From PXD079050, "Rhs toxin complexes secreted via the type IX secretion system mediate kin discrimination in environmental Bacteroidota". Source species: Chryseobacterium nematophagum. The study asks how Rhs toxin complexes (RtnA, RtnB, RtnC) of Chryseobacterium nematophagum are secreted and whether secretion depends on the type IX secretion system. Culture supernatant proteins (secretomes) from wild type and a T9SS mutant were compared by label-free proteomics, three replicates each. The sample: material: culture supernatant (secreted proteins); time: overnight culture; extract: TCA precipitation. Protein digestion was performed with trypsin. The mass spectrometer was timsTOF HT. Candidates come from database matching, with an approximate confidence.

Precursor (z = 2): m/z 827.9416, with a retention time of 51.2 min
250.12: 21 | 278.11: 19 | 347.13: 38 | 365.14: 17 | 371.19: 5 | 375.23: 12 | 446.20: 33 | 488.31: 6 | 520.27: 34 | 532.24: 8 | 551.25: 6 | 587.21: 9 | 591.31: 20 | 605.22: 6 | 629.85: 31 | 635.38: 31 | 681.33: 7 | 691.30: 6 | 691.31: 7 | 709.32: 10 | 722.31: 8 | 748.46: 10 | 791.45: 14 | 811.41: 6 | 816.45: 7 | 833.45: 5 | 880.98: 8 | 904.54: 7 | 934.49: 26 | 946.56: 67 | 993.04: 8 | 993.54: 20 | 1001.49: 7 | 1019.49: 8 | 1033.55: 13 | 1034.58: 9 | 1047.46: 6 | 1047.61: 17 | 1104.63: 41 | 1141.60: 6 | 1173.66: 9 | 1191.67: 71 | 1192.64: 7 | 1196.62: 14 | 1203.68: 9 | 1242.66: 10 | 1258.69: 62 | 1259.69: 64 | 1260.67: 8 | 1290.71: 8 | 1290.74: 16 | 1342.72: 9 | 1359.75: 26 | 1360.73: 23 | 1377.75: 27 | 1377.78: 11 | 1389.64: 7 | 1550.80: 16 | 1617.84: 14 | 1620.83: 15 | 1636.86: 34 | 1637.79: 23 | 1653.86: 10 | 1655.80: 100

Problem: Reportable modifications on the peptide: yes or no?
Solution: No, nothing to report.

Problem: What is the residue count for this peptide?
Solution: Length: 15 residues.

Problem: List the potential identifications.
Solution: NYSVSGTPTIFLLDK, 0.99

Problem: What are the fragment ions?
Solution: 250.12 a2 | 278.11 b2 | 347.13 b3-H2O | 365.14 b3 | 375.23 y3 | 446.20 b4-H2O | 488.31 y4 | 551.25 b5 | 635.38 y5 | 691.31 b7-H2O | 709.32 b7 | 748.46 y6 | 946.56 y8 | 1047.61 y9 | 1104.63 y10 | 1173.66 y11-H2O | 1191.67 y11 | 1290.74 y12 | 1359.75 y13-H2O | 1360.73 y13-NH3 | 1377.75 y13